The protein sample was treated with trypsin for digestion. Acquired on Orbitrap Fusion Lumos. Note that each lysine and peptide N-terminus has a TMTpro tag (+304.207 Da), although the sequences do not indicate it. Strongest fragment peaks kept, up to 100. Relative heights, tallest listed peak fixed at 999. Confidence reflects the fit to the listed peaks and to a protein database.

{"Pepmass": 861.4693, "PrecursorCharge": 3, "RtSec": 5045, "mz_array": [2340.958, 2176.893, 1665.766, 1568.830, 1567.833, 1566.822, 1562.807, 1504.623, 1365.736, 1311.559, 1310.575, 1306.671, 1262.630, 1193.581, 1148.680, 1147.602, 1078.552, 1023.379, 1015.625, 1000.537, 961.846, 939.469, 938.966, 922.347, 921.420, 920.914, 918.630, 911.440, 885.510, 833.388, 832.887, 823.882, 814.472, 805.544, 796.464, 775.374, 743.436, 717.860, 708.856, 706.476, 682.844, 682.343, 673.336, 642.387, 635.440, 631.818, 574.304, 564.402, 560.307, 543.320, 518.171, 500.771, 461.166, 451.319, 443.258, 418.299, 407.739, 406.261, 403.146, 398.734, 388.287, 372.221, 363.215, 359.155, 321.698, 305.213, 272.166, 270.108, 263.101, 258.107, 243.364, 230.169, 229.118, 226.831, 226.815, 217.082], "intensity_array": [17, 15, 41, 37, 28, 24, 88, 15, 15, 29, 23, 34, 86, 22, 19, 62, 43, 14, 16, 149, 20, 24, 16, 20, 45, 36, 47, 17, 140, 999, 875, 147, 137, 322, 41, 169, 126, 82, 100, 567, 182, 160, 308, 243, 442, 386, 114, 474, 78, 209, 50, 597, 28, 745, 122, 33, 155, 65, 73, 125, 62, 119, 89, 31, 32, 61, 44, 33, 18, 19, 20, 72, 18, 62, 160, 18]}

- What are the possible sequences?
  THVTAADFDTADDIVAALK
P(correct): 99%
Alternative assignments: none in contention

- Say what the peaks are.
  217.082 (DT internal); 229.118 (DI internal); 258.107 (AAD internal); 263.101 (DF internal); 272.166 (b2^2); 305.213 (tag ion); 321.698 (b3^2); 359.155 (TAAD internal); 363.215 (b4-H2O^2); 372.221 (b4^2); 398.734 (b5-H2O^2); 403.146 (DTAD internal); 406.261 (b1); 407.739 (b5^2); 443.258 (b6^2); 451.319 (y1); 500.771 (b7^2); 543.320 (b2); 564.402 (y2); 574.304 (b8^2); 631.818 (b9^2); 635.440 (y3); 642.387 (b3); 673.336 (b10-H2O^2); 682.343 (b10^2); 682.844 (b10^2 isotope); 706.476 (y4); 708.856 (b11-H2O^2); 717.860 (b11^2); 743.436 (b4); 775.374 (b12^2); 796.464 (b5-H2O); 805.544 (y5); 814.472 (b5); 823.882 (b13-H2O^2); 832.887 (b13^2); 833.388 (b13^2 isotope); 885.510 (b6); 918.630 (y6); 938.966 (b15^2); 939.469 (b15^2 isotope); 1000.537 (b7); 1147.602 (b8); 1148.680 (y8); 1262.630 (b9)